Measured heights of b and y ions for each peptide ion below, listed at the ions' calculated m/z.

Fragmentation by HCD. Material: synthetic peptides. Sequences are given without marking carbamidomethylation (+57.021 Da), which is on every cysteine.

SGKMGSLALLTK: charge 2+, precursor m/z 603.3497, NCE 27
933.544 (1.000) (y9)
802.503 (0.990) (y8)
531.323 (0.490) (y10(2+))
404.196 (0.450) (b4)
273.156 (0.340) (b3)
248.160 (0.330) (y2)
559.834 (0.200) (y11(2+))
845.455 (0.190) (b9)
361.245 (0.170) (y3)
958.539 (0.160) (b10)
745.482 (0.140) (y7)
147.113 (0.120) (y1)
545.366 (0.100) (y5)
461.218 (0.090) (b5)
474.329 (0.090) (y4)
732.371 (0.090) (b8)
658.450 (0.080) (y6)
1059.587 (0.080) (b11)
661.334 (0.060) (b7)
423.231 (0.040) (b9(2+))
530.297 (0.040) (b11(2+))
548.250 (0.040) (b6)
479.773 (0.020) (b10(2+))
1061.639 (0.010) (y10)

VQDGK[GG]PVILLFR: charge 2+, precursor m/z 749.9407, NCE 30
857.561 (1.000) (y7)
1271.747 (0.190) (y10)
642.321 (0.170) (b5)
228.134 (0.150) (b2)
1156.720 (0.110) (y9)
548.355 (0.090) (y4)
343.161 (0.070) (b3)
435.271 (0.050) (y3)
661.440 (0.050) (y5)
322.187 (0.040) (y2)
175.119 (0.030) (y1)
1099.699 (0.030) (y8)
400.183 (0.020) (b4)
550.353 (0.020) (y8(2+))
636.377 (0.020) (y10(2+))
700.406 (0.020) (y11(2+))
760.508 (0.020) (y6)
951.526 (0.020) (b8)
578.864 (0.010) (y9(2+))
838.442 (0.010) (b7)

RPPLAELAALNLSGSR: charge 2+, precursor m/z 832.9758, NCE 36
754.925 (1.000) (y15(2+))
1508.843 (0.840) (y15)
1411.790 (0.720) (y14)
919.536 (0.700) (b9)
175.119 (0.650) (y1)
1146.663 (0.470) (b11)
1001.574 (0.450) (y10)
888.490 (0.380) (y9)
424.753 (0.360) (b8(2+))
664.378 (0.360) (b6)
1130.616 (0.350) (y11)
1032.620 (0.310) (b10)
848.499 (0.300) (b8)
460.272 (0.280) (b9(2+))
254.161 (0.270) (b2)
817.453 (0.250) (y8)
1314.738 (0.240) (y13)
1201.654 (0.230) (y12)
777.462 (0.170) (b7)
319.172 (0.160) (y3)
519.289 (0.160) (y5)
406.204 (0.140) (y4)
746.416 (0.140) (y7)
745.920 (0.130) (b15(2+))
1346.779 (0.120) (b13)
1490.833 (0.120) (b15)

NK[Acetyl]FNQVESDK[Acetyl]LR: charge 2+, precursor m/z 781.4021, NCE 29
285.156 (1.000) (b2)
1277.648 (0.620) (y10)
789.410 (0.570) (y6)
1130.580 (0.500) (y9)
888.479 (0.370) (y7)
432.224 (0.260) (b3)
660.367 (0.260) (y5)
1016.537 (0.170) (y8)
458.309 (0.130) (y3)
175.119 (0.100) (y1)
773.394 (0.090) (b6)
674.326 (0.080) (b5)
546.267 (0.070) (b4)
573.336 (0.070) (y4)
288.203 (0.060) (y2)
387.201 (0.020) (b6(2+))

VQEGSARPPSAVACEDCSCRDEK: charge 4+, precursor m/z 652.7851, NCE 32
794.346 (1.000) (y6)
751.321 (0.480) (y20(3+))
228.134 (0.320) (b2)
276.155 (0.220) (y2)
477.692 (0.130) (y7(2+))
715.261 (0.110) (y11(2+))
679.742 (0.100) (y10(2+))
837.022 (0.100) (y22(3+))
940.882 (0.090) (y16(2+))
147.113 (0.070) (y1)
1069.404 (0.070) (y8)
703.303 (0.060) (y18(3+))
732.314 (0.060) (y19(3+))
954.377 (0.060) (y7)
1198.446 (0.060) (y9)
357.177 (0.050) (b3)
535.206 (0.050) (y8(2+))
1358.477 (0.050) (y10)
1429.514 (0.050) (y11)
599.727 (0.030) (y9(2+))
679.624 (0.030) (y17(3+))
707.314 (0.030) (y5)
764.795 (0.030) (y12(2+))
800.313 (0.030) (y13(2+))
1126.478 (0.030) (y20(2+))
547.283 (0.020) (y4)
843.829 (0.020) (y14(2+))
892.356 (0.020) (y15(2+))
391.182 (0.010) (y3)
627.591 (0.010) (y16(3+))

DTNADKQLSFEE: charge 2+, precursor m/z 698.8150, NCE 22
886.427 (1.000) (b8)
1120.527 (0.888) (b10)
973.458 (0.877) (b9)
625.288 (0.806) (b11(2+))
277.103 (0.663) (y2)
424.171 (0.500) (y3)
511.203 (0.459) (y4)
995.468 (0.439) (y8)
148.060 (0.388) (y1)
1249.570 (0.337) (b11)
402.162 (0.286) (b4)
773.342 (0.235) (b7)
1066.505 (0.214) (y9)
560.767 (0.194) (b10(2+))
331.125 (0.173) (b3)
217.082 (0.163) (b2)
517.189 (0.153) (b5)
590.778 (0.143) (y10(2+))
624.288 (0.143) (y5)
1180.548 (0.143) (y10)
880.441 (0.122) (y7)
487.233 (0.112) (b9(2+))
645.284 (0.082) (b6)
752.346 (0.071) (y6)
443.717 (0.041) (b8(2+))
641.302 (0.020) (y11(2+))

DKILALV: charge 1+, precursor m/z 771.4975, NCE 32
541.334 (1.000) (b5)
357.213 (0.760) (b3)
654.419 (0.730) (b6)
470.297 (0.580) (b4)
244.129 (0.460) (b2)
231.170 (0.150) (y2)
415.292 (0.050) (y4)
302.207 (0.020) (y3)
528.376 (0.020) (y5)
656.471 (0.020) (y6)

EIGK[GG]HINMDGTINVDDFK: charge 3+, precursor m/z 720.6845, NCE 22
737.346 (1.000) (y6)
959.460 (0.830) (y16(2+))
850.430 (0.570) (y7)
1008.500 (0.460) (y9)
712.354 (0.350) (b12(2+))
294.181 (0.340) (y2)
1123.527 (0.320) (y10)
576.777 (0.270) (b9(2+))
655.812 (0.250) (b11(2+))
243.134 (0.200) (b2)
623.304 (0.200) (y5)
951.478 (0.200) (y8)
809.880 (0.180) (y14(2+))
524.235 (0.150) (y4)
453.743 (0.120) (b7(2+))
933.936 (0.120) (b16(2+))
605.288 (0.110) (b10(2+))
627.787 (0.090) (y11(2+))
769.375 (0.090) (b13(2+))
1254.567 (0.090) (y11)
519.263 (0.080) (b8(2+))
818.909 (0.080) (b14(2+))
930.949 (0.080) (y15(2+))
409.208 (0.070) (y3)
679.352 (0.070) (b5)
684.809 (0.070) (y12(2+))
425.719 (0.060) (y7(2+))
542.293 (0.060) (b4)
147.113 (0.050) (y1)
906.479 (0.040) (b7)
1368.610 (0.040) (y12)
476.243 (0.030) (y8(2+))
504.753 (0.030) (y9(2+))

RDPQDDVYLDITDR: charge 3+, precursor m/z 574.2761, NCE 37
727.301 (1.000) (b6)
619.305 (0.550) (y5)
504.278 (0.370) (y4)
732.389 (0.320) (y6)
826.369 (0.310) (b7)
175.119 (0.290) (y1)
272.135 (0.220) (b2)
895.452 (0.220) (y7)
612.274 (0.150) (b5)
391.194 (0.130) (y3)
989.432 (0.110) (b8)
497.247 (0.100) (b4)
290.146 (0.040) (y2)
249.127 (0.030) (b4(2+))
369.188 (0.030) (b3)
306.640 (0.020) (b5(2+))
364.154 (0.020) (b6(2+))
1217.543 (0.020) (b10)
994.520 (0.010) (y8)